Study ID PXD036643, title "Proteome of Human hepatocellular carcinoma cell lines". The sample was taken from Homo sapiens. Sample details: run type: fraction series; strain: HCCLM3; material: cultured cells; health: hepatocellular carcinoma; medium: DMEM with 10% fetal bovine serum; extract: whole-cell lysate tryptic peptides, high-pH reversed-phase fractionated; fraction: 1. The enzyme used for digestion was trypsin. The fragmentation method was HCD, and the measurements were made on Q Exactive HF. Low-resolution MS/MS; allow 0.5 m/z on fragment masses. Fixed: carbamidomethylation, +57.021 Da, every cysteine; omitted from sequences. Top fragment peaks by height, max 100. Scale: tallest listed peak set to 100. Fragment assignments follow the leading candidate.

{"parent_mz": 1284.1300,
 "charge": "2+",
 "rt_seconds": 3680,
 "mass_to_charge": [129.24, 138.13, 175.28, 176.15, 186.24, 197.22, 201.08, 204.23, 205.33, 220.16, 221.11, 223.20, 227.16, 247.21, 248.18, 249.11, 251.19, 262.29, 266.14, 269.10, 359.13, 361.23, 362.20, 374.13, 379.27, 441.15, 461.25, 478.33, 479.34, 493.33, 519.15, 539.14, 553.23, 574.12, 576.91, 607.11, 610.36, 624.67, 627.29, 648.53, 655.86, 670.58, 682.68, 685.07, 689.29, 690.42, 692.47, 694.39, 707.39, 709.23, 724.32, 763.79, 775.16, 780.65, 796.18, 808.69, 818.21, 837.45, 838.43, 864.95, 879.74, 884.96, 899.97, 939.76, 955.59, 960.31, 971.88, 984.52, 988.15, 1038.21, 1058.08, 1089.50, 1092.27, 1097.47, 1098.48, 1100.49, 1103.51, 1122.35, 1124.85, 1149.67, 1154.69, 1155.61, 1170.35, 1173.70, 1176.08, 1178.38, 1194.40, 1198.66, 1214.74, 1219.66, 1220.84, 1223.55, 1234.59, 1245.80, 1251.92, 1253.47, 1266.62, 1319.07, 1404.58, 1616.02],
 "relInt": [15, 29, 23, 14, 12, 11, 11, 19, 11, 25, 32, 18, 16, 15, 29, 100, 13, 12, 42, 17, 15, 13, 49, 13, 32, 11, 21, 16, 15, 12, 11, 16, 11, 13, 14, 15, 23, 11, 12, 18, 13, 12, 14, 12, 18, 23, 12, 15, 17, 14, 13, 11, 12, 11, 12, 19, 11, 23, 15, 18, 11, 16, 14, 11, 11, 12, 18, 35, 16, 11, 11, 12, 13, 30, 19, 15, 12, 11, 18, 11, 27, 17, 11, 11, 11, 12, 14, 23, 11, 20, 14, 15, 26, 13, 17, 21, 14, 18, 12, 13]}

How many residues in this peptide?
Peptide length = 22 residues.

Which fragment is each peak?
175.28 = y1 +R, 262.29 = y2 +S, 539.14 = y4 +YN, 610.36 = y5 +A, 724.32 = y6 +N, 837.45 = y7 +I, 984.52 = y8 +F, 1097.47 = y9 +L, 1234.59 = y10 +H, 808.69 = y14²⁺, 266.14 = b2 +QH, 379.27 = b3 +I, 478.33 = b4 +V, 707.39 = b6 +ND, 838.43 = b7 +M, 248.18 = b2-H2O, 249.11 = b2-NH3, 361.23 = b3-H2O, 362.20 = b3-NH3, 461.25 = b4-NH3, 689.29 = b6-H2O, 690.42 = b6-NH3, 1089.50 = b10-NH3, 1098.48 = y9 M+1

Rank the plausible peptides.
QHIVNDMNPGNLHLFINAYNSR
Reliability: confident, 99%
Next best: none

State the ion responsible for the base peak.
The ion at m/z 249.11 is b2-NH3, corresponding to the first 2 residues (QH), charge 1+ after loss of ammonia.

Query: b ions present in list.
b2, b3, b4, b6 and b7.

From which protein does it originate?
Protein NDRG1 (NDRG1, Q92597), residues 213 to 234.